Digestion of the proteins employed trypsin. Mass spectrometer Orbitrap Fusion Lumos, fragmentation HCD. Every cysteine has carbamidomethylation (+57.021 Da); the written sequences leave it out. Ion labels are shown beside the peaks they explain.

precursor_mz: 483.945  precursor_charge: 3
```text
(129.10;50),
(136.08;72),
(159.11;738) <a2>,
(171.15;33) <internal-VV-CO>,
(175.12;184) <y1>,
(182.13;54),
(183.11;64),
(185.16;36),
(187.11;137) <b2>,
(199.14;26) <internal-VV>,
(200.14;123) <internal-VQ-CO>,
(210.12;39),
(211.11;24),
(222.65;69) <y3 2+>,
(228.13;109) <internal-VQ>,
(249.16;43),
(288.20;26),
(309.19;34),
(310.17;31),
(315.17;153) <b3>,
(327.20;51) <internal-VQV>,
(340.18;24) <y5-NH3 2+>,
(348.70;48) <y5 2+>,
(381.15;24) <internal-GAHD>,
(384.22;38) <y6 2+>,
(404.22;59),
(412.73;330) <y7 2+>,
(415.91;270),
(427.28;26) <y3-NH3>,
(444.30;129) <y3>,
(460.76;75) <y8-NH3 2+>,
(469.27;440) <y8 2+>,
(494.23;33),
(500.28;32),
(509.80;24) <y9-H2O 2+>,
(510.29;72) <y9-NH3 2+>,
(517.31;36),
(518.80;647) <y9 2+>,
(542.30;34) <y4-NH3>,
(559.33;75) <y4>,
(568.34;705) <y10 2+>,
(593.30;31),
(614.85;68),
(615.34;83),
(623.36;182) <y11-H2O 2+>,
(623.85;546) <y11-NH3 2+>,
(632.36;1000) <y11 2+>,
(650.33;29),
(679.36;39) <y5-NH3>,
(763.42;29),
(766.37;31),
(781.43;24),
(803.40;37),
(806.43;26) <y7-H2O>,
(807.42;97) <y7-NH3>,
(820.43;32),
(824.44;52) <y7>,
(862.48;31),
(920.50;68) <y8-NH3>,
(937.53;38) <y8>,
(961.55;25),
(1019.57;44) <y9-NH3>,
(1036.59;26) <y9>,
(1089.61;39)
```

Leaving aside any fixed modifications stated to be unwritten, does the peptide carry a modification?
No modifications to list.

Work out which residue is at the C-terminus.
Arginine, written R.

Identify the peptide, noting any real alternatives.
SVQVVLGAHDLRR - very high